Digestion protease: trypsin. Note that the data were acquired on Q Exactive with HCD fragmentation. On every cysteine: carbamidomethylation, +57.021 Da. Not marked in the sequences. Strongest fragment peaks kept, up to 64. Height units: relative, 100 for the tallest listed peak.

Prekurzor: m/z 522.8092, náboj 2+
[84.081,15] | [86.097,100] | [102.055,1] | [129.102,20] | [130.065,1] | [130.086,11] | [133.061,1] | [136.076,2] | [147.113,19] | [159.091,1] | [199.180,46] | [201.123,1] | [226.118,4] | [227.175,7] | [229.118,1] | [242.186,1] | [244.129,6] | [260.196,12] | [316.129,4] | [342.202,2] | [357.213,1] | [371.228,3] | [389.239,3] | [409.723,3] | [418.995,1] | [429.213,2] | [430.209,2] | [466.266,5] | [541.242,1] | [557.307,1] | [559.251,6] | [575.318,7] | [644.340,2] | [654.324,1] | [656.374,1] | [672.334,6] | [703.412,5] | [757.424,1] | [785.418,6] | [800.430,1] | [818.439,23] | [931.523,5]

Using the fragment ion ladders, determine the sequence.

The neutral mass calculated from the precursor m/z 522.8092 and charge 2+ is 1043.604 Da.

y ions: C-terminus first, starting mass water plus a proton (19.018):
y1 147.113: +128.095 = K
y2 260.196: +113.083 = L/I
y3 389.239: +129.043 = E
y4 575.318: +186.079 = W
y5 703.412: +128.094 = K
y6 818.439: +115.027 = D
y7 931.523: +113.084 = L/I
Delta mass, final y ion to intact peptide (MH+): 113.09 = L/I

b series, reading in from the N-terminus, initial value a proton (1.007):
b2 227.175: +226.168 = tentatively L/I + L/I
b3 342.202: +115.027 = D
b5 656.374: +314.172 = a gap consistent with K + W
b6 785.418: +129.044 = E
MH+ less water exceeds the last b ion by 241.18, corresponding to a gap consistent with K + L/I

The spectrum is assigned to LIDKWEIK, calculated mass 1043.602 Da. The masses do not tell L from I, so that choice is not read from the ladders.

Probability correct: 0.99
Peaks accounted for:
ion	m/z
immonium L/I	86.097
a2	199.180
y6	818.439
y1-H2O	129.102
y1	147.113
immonium K-NH3	84.081
y2	260.196
y1-NH3	130.086
y4	575.318
b2	227.175
int(DKWE)	559.251
int(DK)	244.129
b6	785.418
y7++	466.266
y7	931.523
y5	703.412
int(WE)	316.129
y6++	409.723
y3-H2O	371.228
y3	389.239
int(WEI)	429.213
int(DKW)	430.209
b3	342.202
y4-H2O	557.307
int(IDK)	357.213
y2-H2O	242.186
b5	656.374
y6-H2O	800.430
int(ID)	229.118
immonium E	102.055
immonium W	159.091
int(ID-CO)	201.123
a6	757.424